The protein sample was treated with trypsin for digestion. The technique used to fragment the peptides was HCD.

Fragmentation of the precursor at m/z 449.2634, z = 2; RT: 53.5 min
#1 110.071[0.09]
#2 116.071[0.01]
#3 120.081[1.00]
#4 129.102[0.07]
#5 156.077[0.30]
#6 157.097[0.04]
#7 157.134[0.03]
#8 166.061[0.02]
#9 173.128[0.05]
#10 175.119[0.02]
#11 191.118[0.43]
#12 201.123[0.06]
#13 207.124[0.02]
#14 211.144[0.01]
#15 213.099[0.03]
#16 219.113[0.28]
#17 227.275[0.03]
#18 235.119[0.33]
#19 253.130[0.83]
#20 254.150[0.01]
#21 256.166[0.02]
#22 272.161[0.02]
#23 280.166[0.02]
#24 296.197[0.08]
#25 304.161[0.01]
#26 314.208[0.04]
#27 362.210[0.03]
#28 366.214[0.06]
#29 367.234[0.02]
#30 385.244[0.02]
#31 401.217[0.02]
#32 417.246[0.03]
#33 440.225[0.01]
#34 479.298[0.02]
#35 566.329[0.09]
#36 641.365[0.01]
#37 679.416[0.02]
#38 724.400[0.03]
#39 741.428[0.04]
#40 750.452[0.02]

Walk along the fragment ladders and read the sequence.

Neutral precursor mass: 896.512 Da, from m/z 449.2634 at charge 2+.

y series, C-terminal residue first, counted from water plus a proton (19.018):
y1 156.077: +137.059 = H
y2 253.130: +97.053 = P
y3 366.214: +113.084 = L/I
y4 479.298: +113.084 = L/I
y5 566.329: +87.031 = S
y6 679.416: +113.087 = L/I
y7 750.452: +71.036 = A
Remaining mass between the last y ion and MH+: 147.07 = F

Record: peptide FALSILPH, matched; mass 896.512 Da, calculated. The masses do not tell L from I, so that choice is not read from the ladders.

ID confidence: 0.99
Fragment matches:
ion	m/z
imm H	110.071
imm F	120.081
y1	156.077
int LS-28	173.128
a2	191.118
int LS	201.123
int LP	211.144
b2	219.113
y2-18	235.119
y2	253.130
int ALS-18	254.150
int ALS	272.161
int LSI-18	296.197
int LSI	314.208
y3	366.214
int ALSI	385.244
b4-18	401.217
y4	479.298
y5	566.329
y6	679.416
y7	750.452